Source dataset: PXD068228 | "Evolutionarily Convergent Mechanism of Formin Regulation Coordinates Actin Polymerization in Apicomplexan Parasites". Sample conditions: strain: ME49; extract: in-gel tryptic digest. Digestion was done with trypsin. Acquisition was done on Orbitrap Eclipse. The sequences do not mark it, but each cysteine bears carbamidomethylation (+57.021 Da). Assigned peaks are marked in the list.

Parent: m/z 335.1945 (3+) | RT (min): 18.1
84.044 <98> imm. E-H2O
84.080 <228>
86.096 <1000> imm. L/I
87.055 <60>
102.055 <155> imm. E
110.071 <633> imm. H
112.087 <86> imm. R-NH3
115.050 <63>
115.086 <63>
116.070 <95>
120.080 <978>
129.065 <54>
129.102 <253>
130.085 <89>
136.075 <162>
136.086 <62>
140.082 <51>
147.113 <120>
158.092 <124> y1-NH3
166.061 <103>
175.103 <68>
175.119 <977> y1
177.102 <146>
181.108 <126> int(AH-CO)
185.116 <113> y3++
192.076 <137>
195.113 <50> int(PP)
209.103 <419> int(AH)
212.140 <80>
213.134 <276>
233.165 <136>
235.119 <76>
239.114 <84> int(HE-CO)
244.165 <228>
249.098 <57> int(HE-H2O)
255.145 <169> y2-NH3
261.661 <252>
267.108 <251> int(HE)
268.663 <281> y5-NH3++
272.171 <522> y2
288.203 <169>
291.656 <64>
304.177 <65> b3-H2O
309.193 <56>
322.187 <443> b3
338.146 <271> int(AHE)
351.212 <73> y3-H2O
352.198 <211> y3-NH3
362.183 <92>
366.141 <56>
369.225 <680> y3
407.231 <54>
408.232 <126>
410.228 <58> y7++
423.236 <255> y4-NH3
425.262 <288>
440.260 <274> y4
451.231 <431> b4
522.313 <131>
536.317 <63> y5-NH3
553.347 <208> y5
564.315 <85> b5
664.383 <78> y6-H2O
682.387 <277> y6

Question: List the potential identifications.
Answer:
- LAHEIAPPR (secure, 99%)